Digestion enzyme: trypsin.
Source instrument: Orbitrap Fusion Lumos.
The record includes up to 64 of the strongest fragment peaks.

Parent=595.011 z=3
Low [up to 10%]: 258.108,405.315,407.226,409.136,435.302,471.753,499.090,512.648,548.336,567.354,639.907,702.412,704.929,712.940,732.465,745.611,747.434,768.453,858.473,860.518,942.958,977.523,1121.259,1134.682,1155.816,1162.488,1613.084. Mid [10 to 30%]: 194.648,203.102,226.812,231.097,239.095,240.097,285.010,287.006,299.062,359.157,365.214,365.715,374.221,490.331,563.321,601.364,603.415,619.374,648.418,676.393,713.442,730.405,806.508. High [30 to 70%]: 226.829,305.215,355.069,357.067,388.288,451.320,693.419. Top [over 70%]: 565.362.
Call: TEQEGK[TMTpro]LQNK[TMTpro]
Match confidence: 99%
Elemental formula: C64[13C]14H133N17[15N]4O25; Monoisotopic mass: 1782.0133 Da; Explained intensity: 46%; Backbone bonds with an ion: 7 of 9; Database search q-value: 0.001; Species: Bdellovibrio bacteriovorus; Measured neutral mass: 1782.011 Da; Order not fixed by the main ion series: T1-E2, G5-K6
Peak labels: 451.320: y1+ | 565.362: y2+ | 693.419: y3+ | 806.508: y4+ | 648.418: y6++ | 712.940: y7++ | 231.097: b2+ | 359.157: b3+ | 977.523: b6+ | 548.336: y2-NH3+ | 676.393: y3-NH3+ | 639.907: y6-NH3++ | 768.453: y8-NH3++ | 203.102: a2+ | 601.364: int(EGK[TMTpro]-H2O) | 603.415: int(GK[TMTpro]L) | 619.374: int(EGK[TMTpro]) | 747.434: int(QEGK[TMTpro]) | 305.215: cleaved tag | 713.442: y7++ isotope